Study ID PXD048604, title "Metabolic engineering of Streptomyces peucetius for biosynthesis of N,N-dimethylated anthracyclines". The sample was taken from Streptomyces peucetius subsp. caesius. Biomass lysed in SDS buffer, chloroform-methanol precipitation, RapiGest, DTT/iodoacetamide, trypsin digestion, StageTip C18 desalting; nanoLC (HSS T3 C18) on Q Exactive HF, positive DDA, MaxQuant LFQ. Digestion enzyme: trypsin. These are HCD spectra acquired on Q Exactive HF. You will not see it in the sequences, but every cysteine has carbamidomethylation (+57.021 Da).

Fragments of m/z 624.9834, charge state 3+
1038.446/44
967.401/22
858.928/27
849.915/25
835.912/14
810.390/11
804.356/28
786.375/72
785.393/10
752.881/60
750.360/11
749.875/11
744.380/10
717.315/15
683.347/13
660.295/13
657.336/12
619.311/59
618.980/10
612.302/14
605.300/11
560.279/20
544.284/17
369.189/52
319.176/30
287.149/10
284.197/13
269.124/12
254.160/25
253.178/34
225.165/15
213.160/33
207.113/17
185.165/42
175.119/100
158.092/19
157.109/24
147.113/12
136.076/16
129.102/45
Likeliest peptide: RPDGSVATFRPEANAER
Confidence in the match: near certain
Modified residues: none | Precursor error: +2.4 ppm | Intensity explained: 55% | Bond coverage: 9 of 16 | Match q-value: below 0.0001 | Protein match: branched-chain-amino-acid transaminase (OGH68_26125, A0ABY6IF85) | Protein's organism: Streptomyces peucetius | Precursor neutral mass: 1871.928 Da | Residues the ladder does not order: G4-A7, T8-R10, P11-E12, A13-N14
Identified fragments:
1038.446/44 <?>
967.401/22 <?>
858.928/27 <y_16^2+>
849.915/25 <b_16^2+>
835.912/14 <?>
810.390/11 <y_15^2+>
804.356/28 <?>
786.375/72 <y_7>
785.393/10 <b_15^2+>
752.881/60 <y_14^2+>
750.360/11 <?>
749.875/11 <b_14^2+>
744.380/10 <?>
717.315/15 <?>
683.347/13 <b_7>
660.295/13 <?>
657.336/12 <b_12^2+>
619.311/59 <p-17^3+>
618.980/10 <p-18^3+>
612.302/14 <?>
605.300/11 <?>
560.279/20 <y_5>
544.284/17 <b_10^2+>
369.189/52 <b_3>
319.176/30 <?>
287.149/10 <?>
284.197/13 <?>
269.124/12 <?>
254.160/25 <b_2>
253.178/34 <?>
225.165/15 <?>
213.160/33 <?>
207.113/17 <?>
185.165/42 <?>
175.119/100 <y_1>
158.092/19 <y_1-17>
157.109/24 <y_1-18>
147.113/12 <?>
136.076/16 <?>
129.102/45 <?>